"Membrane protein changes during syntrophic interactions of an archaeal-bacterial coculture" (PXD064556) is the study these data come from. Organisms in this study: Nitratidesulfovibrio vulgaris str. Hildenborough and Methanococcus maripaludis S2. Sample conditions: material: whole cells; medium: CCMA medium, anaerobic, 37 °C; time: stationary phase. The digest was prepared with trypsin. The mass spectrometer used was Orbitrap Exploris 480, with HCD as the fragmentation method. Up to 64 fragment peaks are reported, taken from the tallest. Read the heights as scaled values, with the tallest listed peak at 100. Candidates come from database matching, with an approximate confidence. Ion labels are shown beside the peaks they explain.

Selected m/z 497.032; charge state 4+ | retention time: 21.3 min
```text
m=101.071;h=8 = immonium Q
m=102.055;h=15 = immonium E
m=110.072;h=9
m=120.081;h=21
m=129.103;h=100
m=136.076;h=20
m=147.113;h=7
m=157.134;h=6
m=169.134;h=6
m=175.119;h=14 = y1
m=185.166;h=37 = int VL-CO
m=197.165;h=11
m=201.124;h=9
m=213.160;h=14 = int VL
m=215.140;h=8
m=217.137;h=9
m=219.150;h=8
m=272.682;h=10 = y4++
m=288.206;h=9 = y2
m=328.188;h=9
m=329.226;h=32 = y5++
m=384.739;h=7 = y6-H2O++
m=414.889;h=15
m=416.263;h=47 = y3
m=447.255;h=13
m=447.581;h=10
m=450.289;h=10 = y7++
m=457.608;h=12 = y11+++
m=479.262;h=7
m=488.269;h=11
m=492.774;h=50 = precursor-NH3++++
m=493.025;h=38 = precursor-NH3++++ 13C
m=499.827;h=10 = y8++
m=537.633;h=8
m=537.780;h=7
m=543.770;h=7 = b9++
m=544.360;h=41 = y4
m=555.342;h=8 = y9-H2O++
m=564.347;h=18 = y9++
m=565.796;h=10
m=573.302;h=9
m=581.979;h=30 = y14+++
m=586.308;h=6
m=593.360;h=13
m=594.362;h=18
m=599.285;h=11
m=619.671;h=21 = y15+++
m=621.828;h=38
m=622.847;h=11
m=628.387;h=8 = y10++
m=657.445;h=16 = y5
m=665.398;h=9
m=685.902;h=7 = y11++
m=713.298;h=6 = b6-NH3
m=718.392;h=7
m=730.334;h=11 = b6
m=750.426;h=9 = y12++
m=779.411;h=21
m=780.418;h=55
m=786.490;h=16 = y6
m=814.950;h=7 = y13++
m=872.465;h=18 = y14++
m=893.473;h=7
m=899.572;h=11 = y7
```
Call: KIDEEDKEVLEIKQLR
Estimated confidence: 0.50
Runners-up: KIDEEDKEVLELKQLR, 0.50
I/L variants: identical fragment masses.